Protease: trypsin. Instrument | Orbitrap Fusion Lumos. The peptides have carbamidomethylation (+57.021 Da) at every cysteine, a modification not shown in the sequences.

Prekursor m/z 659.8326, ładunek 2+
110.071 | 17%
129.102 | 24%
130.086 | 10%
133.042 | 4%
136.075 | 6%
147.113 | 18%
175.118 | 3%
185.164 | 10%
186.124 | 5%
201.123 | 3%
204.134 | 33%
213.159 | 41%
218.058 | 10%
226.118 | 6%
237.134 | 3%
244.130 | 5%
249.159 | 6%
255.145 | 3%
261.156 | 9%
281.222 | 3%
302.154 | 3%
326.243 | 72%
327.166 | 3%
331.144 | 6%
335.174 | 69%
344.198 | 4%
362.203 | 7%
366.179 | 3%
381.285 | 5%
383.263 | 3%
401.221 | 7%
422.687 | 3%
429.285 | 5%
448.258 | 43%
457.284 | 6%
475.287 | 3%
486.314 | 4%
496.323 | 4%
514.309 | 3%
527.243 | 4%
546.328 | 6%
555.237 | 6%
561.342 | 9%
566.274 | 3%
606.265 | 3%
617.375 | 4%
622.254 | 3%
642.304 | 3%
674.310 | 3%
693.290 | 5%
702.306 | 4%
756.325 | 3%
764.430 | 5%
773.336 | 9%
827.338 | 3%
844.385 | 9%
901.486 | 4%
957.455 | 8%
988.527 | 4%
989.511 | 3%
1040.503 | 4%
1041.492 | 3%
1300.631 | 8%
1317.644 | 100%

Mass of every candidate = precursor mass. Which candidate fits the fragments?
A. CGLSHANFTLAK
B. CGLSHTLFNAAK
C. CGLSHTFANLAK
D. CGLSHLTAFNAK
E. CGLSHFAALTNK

E = CGLSHFAALTNK. Matched b and y ions by option: 7 for A, 7 for B, 7 for C, 7 for D and 16 for E.

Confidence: 99%
Peak identities:
  147.113 y1 +K
  261.156 y2 +N
  362.203 y3 +T
  475.287 y4 +L
  546.328 y5 +A
  764.430 y7 +FA
  901.486 y8 +H
  988.527 y9 +S
  218.058 b2 +CG
  331.144 b3 +L
  555.237 b5 +SH
  702.306 b6 +F
  773.336 b7 +A
  844.385 b8 +A
  422.687 b8++
  957.455 b9 +L
  129.102 y1-H2O
  130.086 y1-NH3
  244.130 y2-NH3
  344.198 y3-H2O
  457.284 y4-H2O
  1040.503 b10-H2O
  133.042 a1
  527.243 a5
  674.310 a6
  110.071 immonium H